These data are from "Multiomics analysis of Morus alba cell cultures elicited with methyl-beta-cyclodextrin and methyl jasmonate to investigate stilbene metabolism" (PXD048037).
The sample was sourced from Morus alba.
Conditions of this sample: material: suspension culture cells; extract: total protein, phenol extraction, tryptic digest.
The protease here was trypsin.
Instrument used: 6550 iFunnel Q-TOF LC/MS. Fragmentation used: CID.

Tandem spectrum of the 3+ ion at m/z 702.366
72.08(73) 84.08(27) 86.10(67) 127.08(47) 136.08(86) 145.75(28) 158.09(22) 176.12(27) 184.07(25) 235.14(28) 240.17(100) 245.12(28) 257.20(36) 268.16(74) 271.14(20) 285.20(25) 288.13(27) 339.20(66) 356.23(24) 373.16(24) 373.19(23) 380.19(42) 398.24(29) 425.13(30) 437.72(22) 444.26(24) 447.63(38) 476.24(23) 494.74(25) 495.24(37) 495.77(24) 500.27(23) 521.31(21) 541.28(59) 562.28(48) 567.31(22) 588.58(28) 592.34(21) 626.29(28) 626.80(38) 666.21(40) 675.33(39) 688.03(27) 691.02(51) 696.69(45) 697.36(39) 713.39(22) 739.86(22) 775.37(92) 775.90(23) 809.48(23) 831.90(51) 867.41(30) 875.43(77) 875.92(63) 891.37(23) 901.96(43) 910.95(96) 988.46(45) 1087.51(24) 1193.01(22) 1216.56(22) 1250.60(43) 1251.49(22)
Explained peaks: y5 (541.28) | y5 2+ (271.14) | y7 2+ (380.19) | y9 (988.46) | y9 2+ (494.74) | y10 (1087.51) | y11 (1250.60) | y12 2+ (675.33) | y13 2+ (739.86) | y14 2+ (775.37) | y15 2+ (831.90) | y16 2+ (875.43) | y17 2+ (910.95) | b3 (356.23) | y1-NH3 (158.09) | y17-H2O 2+ (901.96) | b2-NH3 (268.16) | b3-NH3 (339.20) | a2 (257.20) | parent-NH3 3+ (696.69) | imm V (72.08) | imm L/I (86.10) | imm Y (136.08)
Proposed sequence: K(carb)LASLAEVYVNDAFGTAHR, 0.90
Chemical formula: C93H145N27O29
Intensity explained: 48%
Cleavages seen: 11 of 18
Residues whose order the peaks leave open: K1-L2, N11-D12, A13-F14, G15-R19